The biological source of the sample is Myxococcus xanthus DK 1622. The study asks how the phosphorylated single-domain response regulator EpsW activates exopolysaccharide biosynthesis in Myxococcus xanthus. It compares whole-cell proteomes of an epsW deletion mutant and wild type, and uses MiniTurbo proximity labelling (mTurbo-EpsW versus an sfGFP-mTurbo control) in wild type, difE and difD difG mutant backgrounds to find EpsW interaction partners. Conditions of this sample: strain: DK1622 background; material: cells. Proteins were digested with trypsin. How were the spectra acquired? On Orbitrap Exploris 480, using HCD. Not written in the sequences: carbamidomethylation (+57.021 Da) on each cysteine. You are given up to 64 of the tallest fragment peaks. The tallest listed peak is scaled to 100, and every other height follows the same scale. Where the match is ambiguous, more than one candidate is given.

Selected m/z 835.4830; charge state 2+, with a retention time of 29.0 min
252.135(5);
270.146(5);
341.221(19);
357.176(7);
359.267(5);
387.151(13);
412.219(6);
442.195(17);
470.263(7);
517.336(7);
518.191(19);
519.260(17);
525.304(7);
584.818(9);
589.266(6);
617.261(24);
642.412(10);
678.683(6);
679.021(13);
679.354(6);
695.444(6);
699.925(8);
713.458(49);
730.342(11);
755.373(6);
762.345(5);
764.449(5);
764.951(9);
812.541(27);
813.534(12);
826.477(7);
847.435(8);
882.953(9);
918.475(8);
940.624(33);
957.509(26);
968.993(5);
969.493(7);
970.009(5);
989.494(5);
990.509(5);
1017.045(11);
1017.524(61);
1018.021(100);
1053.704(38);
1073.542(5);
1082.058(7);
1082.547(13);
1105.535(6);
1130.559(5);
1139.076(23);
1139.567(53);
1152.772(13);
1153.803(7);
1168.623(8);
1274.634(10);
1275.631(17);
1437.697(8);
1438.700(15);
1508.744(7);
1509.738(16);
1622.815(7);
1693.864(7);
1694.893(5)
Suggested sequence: AAEDMVLKVPVGTLVK
Match confidence: 99%
Elemental formula: C75H132N18O22S
Theoretical neutral mass: 1668.9484 Da
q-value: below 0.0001
Protein match: GTPase Obg (obg, Q1DC95)
Location: 82-97
Order not fixed by the main ion series: K8-V9, P10-V11, G12-T13, L14-K16
Ion assignments:
252.135(5) unassigned;
270.146(5) unassigned;
341.221(19) unassigned;
357.176(7) unassigned;
359.267(5) y3;
387.151(13) b4;
412.219(6) unassigned;
442.195(17) unassigned;
470.263(7) unassigned;
517.336(7) y5;
518.191(19) b5;
519.260(17) unassigned;
525.304(7) unassigned;
584.818(9) unassigned;
589.266(6) a6;
617.261(24) b6;
642.412(10) y12++;
678.683(6) unassigned;
679.021(13) unassigned;
679.354(6) unassigned;
695.444(6) y7-H2O;
699.925(8) y13++;
713.458(49) y7;
730.342(11) b7;
755.373(6) unassigned;
762.345(5) unassigned;
764.449(5) y14++;
764.951(9) y14++ isotope;
812.541(27) unassigned;
813.534(12) unassigned;
826.477(7) p-H2O++;
847.435(8) unassigned;
882.953(9) unassigned;
918.475(8) unassigned;
940.624(33) y9;
957.509(26) b9;
968.993(5) unassigned;
969.493(7) unassigned;
970.009(5) unassigned;
989.494(5) unassigned;
990.509(5) unassigned;
1017.045(11) unassigned;
1017.524(61) unassigned;
1018.021(100) unassigned;
1053.704(38) y10;
1073.542(5) unassigned;
1082.058(7) unassigned;
1082.547(13) unassigned;
1105.535(6) unassigned;
1130.559(5) unassigned;
1139.076(23) unassigned;
1139.567(53) unassigned;
1152.772(13) y11;
1153.803(7) unassigned;
1168.623(8) unassigned;
1274.634(10) unassigned;
1275.631(17) unassigned;
1437.697(8) unassigned;
1438.700(15) unassigned;
1508.744(7) unassigned;
1509.738(16) unassigned;
1622.815(7) unassigned;
1693.864(7) unassigned;
1694.893(5) unassigned
Probable second peptide in the scan: IINEPTAAALAYGLDKVQDGGTER [z=3] - 341.22 = b3; 470.26 = b4; 762.35 = y7; 1274.63 = y12; 1437.70 = y13; 1508.74 = y14